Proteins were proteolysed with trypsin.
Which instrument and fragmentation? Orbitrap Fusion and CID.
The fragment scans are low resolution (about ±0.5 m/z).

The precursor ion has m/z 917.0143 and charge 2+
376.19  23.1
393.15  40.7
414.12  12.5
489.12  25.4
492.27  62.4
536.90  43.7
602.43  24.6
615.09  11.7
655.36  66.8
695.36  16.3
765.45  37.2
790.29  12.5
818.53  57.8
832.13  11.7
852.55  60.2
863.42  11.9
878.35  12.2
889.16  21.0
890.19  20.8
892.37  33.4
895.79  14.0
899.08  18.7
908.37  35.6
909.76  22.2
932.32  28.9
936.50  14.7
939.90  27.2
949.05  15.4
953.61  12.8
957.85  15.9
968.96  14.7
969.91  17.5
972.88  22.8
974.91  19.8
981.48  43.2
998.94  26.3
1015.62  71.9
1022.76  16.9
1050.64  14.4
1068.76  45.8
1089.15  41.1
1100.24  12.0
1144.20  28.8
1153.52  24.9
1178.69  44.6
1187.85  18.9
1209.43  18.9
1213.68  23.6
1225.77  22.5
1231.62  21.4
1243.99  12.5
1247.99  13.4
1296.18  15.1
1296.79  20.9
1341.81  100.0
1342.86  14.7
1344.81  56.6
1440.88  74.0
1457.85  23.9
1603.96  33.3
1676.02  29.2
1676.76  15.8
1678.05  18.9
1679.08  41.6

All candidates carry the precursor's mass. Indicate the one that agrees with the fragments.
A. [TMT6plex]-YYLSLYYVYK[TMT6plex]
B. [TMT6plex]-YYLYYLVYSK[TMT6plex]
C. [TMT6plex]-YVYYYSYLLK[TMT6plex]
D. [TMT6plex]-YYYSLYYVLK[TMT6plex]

C, [TMT6plex]-YVYYYSYLLK[TMT6plex].

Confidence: 0.99
What each peak is: [(376.19, "y1"), (393.15, "b1"), (492.27, "b2"), (602.43, "y3"), (655.36, "b3"), (765.45, "y4"), (818.53, "b4"), (852.55, "y5"), (908.37, "p-H2O++"), (981.48, "b5"), (1015.62, "y6"), (1050.64, "b6-H2O"), (1068.76, "b6"), (1178.69, "y7"), (1213.68, "b7-H2O"), (1231.62, "b7"), (1341.81, "y8"), (1342.86, "y8 13C"), (1344.81, "b8"), (1440.88, "y9"), (1457.85, "b9")]